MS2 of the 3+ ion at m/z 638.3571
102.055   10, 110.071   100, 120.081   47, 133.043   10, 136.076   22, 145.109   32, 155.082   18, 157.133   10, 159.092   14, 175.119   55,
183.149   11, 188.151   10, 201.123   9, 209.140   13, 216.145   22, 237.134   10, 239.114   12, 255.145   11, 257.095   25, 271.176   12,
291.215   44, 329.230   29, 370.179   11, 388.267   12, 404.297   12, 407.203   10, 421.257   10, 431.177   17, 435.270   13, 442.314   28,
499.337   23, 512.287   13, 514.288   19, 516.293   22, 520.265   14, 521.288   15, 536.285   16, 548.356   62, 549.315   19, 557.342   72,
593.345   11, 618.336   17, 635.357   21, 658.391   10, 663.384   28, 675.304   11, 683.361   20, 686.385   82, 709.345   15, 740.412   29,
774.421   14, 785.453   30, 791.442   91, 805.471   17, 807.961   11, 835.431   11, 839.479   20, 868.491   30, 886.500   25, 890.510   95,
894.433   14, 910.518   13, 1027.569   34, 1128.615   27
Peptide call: [+144.1021]-AILDEVTHVQDLFLR - high, 99%
Modifications: an iTRAQ 4-plex tag on the N-terminus
Intensity explained: 66%
Taxon: Mus musculus
Neutral mass: 1912.049 Da
Explained peaks:
mz,ion
102.06,immonium E
110.07,immonium H
120.08,immonium F
145.11,cleaved tag
175.12,y1
188.15,a1
201.12,int(VT)
209.14,int(HV-CO)
216.15,b1
237.13,int(HV)
239.11,int(TH)
271.18,y2-NH3
329.23,b2
435.27,y3
442.31,b3
512.29,b8^2
514.29,y8^2
548.36,y4
557.34,b4
658.39,a5
663.38,y5
683.36,b11^2
686.39,b5
774.42,y6-NH3
785.45,b6
791.44,y6
868.49,b7-H2O
886.50,b7
890.51,y7
1027.57,y8
1128.62,y9

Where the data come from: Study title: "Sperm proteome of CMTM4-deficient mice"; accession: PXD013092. Source organism: Mus musculus. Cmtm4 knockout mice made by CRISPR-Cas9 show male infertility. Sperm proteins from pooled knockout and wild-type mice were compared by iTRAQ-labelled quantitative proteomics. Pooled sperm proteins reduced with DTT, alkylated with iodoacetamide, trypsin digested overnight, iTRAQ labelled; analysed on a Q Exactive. Sample conditions: material: sperm; itraq mix: Cmtm4 knockout and wild type. The proteins were cleaved with trypsin. Analysis was carried out on Q Exactive.